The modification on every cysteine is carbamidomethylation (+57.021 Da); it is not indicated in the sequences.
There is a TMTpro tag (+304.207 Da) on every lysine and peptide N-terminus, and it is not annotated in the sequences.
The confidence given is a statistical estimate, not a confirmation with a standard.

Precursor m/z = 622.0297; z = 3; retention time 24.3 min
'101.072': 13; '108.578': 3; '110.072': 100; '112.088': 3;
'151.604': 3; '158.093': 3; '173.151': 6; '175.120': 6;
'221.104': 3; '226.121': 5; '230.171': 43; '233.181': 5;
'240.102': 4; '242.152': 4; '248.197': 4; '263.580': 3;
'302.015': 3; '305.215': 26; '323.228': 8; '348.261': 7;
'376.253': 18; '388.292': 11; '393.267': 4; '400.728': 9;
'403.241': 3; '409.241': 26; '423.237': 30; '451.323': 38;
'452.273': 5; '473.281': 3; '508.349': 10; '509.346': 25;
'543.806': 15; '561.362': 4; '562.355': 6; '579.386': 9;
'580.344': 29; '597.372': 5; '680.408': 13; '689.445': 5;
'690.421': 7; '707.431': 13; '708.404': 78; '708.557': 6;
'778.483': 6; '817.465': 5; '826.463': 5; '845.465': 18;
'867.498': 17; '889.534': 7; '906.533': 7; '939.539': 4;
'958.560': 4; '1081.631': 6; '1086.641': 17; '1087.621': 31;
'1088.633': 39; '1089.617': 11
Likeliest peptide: FQQHIQAQQK (very strong, 99%)
PTMs: only the fixed ones
Formula: C71[13C]14H136N20[15N]4O22
Calculated monoisotopic mass: 1863.0612 Da
Intensity explained: 53%
Backbone bonds with an ion: 8 of 9
Organism: Mus musculus
Residues whose order the peaks leave open: F1-Q2
Marked peaks: 110.072 = immonium H; 708.404 = b3; 451.323 = y1; 423.237 = b4^2; 580.344 = b2; 305.215 = whole tag; 845.465 = b4; 543.806 = b6^2; 707.431 = y3; 101.072 = immonium Q; 680.408 = a3; 579.386 = y2; 906.533 = y5; 690.421 = y3-NH3; 562.355 = y2-NH3; 778.483 = y4; 817.465 = a4; 958.560 = b5; 242.152 = IQ internal

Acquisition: The sample was obtained from Mus musculus. Enzyme used for proteolysis: trypsin. What were the spectra measured on? Orbitrap Fusion Lumos.